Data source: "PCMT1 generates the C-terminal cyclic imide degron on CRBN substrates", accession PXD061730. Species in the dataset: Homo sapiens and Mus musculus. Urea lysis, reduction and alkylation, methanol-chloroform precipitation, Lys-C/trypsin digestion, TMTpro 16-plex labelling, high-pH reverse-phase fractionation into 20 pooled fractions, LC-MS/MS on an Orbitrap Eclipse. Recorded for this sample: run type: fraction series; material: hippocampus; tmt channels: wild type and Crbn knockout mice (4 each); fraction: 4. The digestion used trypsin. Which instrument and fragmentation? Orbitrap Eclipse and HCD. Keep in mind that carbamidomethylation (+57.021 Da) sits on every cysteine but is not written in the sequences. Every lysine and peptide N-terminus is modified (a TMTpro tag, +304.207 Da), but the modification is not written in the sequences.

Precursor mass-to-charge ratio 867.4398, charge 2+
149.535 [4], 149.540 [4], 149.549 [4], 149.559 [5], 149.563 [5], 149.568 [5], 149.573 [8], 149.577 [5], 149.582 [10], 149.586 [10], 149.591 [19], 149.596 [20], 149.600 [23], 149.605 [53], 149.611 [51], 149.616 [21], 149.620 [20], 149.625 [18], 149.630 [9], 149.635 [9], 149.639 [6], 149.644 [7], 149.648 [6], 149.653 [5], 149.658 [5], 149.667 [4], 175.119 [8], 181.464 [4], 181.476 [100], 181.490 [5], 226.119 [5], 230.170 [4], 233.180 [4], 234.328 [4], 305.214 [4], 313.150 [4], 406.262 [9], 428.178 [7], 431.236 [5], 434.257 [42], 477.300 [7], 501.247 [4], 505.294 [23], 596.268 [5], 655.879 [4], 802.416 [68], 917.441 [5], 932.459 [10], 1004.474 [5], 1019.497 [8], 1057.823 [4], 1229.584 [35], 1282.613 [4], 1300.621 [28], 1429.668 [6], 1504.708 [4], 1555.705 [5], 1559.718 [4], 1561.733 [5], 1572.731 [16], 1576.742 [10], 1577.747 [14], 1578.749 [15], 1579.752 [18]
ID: EAPQSDSVGQQAGR [firm, 99%]
PTMs: only the fixed ones; Formula: C64[13C]7H117N21[15N]2O27; Mass error: -0.8 ppm; Intensity explained: 32%; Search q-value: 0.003; Precursor neutral mass: 1732.865 Da; Stretches of unproven order: P3-Q4, V8-Q10, Q11-G13
Marked peaks: y1 175.119 | intact tag 305.214 | int PQS 313.150 | a1 406.262 | int PQSD 428.178 | y4 431.236 | b1 434.257 | a2 477.300 | b2 505.294 | y8 802.416 | y9 917.441 | b6 932.459 | y10 1004.474 | b7 1019.497 | y12 1229.584 | y13-H2O 1282.613 | y13 1300.621